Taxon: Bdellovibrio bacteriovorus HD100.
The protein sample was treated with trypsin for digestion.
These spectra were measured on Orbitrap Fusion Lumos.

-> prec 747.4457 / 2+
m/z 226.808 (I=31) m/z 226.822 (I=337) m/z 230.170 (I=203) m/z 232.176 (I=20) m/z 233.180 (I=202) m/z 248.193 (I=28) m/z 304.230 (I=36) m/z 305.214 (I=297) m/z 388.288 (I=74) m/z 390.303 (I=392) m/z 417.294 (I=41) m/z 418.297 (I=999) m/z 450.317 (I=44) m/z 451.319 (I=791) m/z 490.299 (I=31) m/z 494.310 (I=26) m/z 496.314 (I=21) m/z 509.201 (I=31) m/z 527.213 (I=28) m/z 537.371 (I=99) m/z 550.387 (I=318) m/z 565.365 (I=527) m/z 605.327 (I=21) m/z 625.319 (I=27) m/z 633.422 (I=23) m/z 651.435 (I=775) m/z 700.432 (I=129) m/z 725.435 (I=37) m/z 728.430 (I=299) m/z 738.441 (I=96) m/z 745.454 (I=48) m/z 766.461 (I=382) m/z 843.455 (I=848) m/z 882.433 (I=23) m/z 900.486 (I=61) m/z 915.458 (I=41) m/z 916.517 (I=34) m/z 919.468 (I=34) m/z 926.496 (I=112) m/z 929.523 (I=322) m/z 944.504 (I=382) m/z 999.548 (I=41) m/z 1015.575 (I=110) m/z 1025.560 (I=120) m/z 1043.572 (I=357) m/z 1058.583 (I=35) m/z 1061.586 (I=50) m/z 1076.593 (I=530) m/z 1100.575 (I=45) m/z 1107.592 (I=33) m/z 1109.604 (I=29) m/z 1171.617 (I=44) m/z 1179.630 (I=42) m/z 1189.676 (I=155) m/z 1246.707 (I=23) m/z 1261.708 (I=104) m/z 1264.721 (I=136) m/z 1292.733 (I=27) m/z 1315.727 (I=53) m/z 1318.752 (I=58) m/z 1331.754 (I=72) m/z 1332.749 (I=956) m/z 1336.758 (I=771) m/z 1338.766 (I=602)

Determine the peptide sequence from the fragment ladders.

The neutral mass is 1492.877 Da for the 2+ precursor at m/z 747.4457.

Take water plus a proton (19.018) as the start and read the y series from the C-terminus:
y1 451.319: +432.301 = K(+304.21)
y2 550.387: +99.068 = V
y3 651.435: +101.048 = T
y4 766.461: +115.026 = D
y5 929.523: +163.062 = Y
y6 1076.593: +147.070 = F
From the final y ion to the whole peptide (MH+): 417.29 = L/I with the terminal +304.21

Reading from the N-terminal end, the b series starts at a proton (1.007):
b1 418.297: +417.290 = L/I with the terminal +304.21
b2 565.365: +147.068 = F
b3 728.430: +163.065 = Y
b4 843.455: +115.025 = D
b5 944.504: +101.049 = T
b6 1043.572: +99.068 = V
From the final b ion to the whole peptide (MH+ minus water): 432.30 = K(+304.21)

The matched sequence, (+304.21)-LFYDTVK(+304.21), has a theoretical mass of 1492.879 Da. These steps cannot tell L from I.

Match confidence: 99%
Peak annotations:
m/z 418.297: b1
m/z 843.455: b4
m/z 451.319: y1
m/z 651.435: y3
m/z 1076.593: y6
m/z 565.365: b2
m/z 390.303: a1
m/z 766.461: y4
m/z 944.504: b5
m/z 1043.572: b6
m/z 929.523: y5
m/z 550.387: y2
m/z 728.430: b3
m/z 305.214: intact tag
m/z 700.432: a3
m/z 1025.560: b6-18
m/z 926.496: b5-18
m/z 1015.575: a6
m/z 537.371: a2
m/z 738.441: precursor-18(2+)
m/z 1058.583: y6-18
m/z 527.213: FYDT internal
m/z 633.422: y3-18